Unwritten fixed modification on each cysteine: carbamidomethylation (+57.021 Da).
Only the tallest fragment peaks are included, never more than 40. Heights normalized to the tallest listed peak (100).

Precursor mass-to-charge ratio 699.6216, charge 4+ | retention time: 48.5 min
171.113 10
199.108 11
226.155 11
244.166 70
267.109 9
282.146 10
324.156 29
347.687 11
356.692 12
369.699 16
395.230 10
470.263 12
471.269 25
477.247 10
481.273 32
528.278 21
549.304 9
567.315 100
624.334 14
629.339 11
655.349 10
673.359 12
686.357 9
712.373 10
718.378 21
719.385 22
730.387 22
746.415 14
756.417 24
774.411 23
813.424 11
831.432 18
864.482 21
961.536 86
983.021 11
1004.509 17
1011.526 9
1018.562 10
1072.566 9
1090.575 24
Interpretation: unknown

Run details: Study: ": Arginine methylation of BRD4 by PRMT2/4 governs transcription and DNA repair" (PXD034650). Organism: Homo sapiens. The sample: strain: HEK293T; material: Myc-BRD4 immunoprecipitate gel band; genotype: overexpression of Myc-BRD4. Digestion: trypsin. Instrument: Orbitrap Fusion Lumos (fragmentation by HCD).